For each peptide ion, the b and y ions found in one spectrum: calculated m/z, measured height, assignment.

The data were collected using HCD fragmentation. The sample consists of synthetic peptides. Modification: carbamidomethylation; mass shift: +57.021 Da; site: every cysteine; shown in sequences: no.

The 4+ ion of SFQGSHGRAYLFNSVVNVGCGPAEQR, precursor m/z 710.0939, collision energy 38
[175.119]=100 [y1]  [874.384]=75 [y8]  [657.331]=68 [y6]  [600.310]=59 [y5]  [733.352]=51 [b13++]  [817.362]=51 [y7]  [776.868]=45 [b14++]  [303.178]=39 [y2]  [602.797]=38 [b11++]  [676.331]=28 [b12++]
[973.452]=28 [y9]  [546.255]=26 [b10++]  [1087.495]=20 [y10]  [503.257]=18 [y4]  [252.132]=15 [y4++]  [1204.586]=13 [b11]  [300.659]=13 [y5++]

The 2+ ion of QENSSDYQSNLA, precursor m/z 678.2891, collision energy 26
[661.242]=100 [b6]  [1153.439]=73 [b10]  [203.139]=62 [y2]  [952.364]=57 [b8]

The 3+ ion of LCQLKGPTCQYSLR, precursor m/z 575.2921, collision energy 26
[725.877]=100 [y12++]  [805.893]=59 [y13++]  [661.848]=40 [y11++]  [274.122]=39 [b2]  [605.306]=25 [y10++]  [538.298]=18 [y4]  [1081.510]=15 [y9]  [666.357]=12 [y5]  [402.181]=11 [b3]  [826.388]=8 [y6]
[541.258]=8 [y9++]  [375.235]=7 [y3]  [515.265]=4 [b4]  [1024.488]=4 [y8]  [927.435]=4 [y7]  [413.697]=3 [y6++]  [512.748]=3 [y8++]  [1209.604]=3 [y10]  [175.119]=3 [y1]  [898.482]=2 [b8]
[593.789]=1 [b10++]  [1058.512]=1 [b9]  [700.381]=1 [b6]  [529.760]=1 [b9++]  [643.360]=1 [b5]  [464.221]=1 [y7++]  [288.203]=1 [y2]

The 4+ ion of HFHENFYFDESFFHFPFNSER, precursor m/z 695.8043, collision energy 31
[749.358]=100 [y6]  [333.143]=63 [b5++]  [406.677]=54 [b6++]  [903.400]=53 [y14++]  [896.426]=41 [y7]  [812.347]=40 [b6]  [829.865]=39 [y13++]  [665.279]=26 [b5]  [1033.485]=23 [y8]  [772.352]=18 [y12++]
[707.831]=16 [y11++]  [488.209]=16 [b7++]  [285.135]=15 [b2]  [984.931]=14 [y15++]  [517.246]=12 [y8++]  [975.411]=10 [b7]  [175.119]=9 [y1]  [619.257]=8 [b9++]  [1180.553]=8 [y9]  [590.780]=7 [y9++]
[551.236]=7 [b4]  [375.182]=6 [y6++]  [505.237]=6 [y4]  [422.194]=6 [b3]  [276.122]=6 [b4++]  [664.315]=5 [y10++]  [1058.465]=5 [y16++]  [391.194]=4 [y3]  [683.778]=4 [b10++]  [727.294]=4 [b11++]
[652.305]=4 [y5]  [561.743]=3 [b8++]  [448.717]=1 [y7++]  [1327.622]=1 [y10]  [211.600]=1 [b3++]  [394.189]=1 [y9+++]

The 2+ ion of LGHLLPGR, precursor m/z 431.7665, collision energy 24
[346.714]=100 [y6++]  [555.361]=47 [y5]  [442.277]=43 [y4]  [308.172]=38 [b3]  [375.224]=34 [y7++]  [329.193]=28 [y3]  [421.256]=17 [b4]  [534.340]=11 [b5]  [692.420]=2 [y6]  [175.119]=2 [y1]
[749.442]=2 [y7]  [171.113]=1 [b2]  [232.140]=1 [y2]  [688.414]=1 [b7]  [631.393]=1 [b6]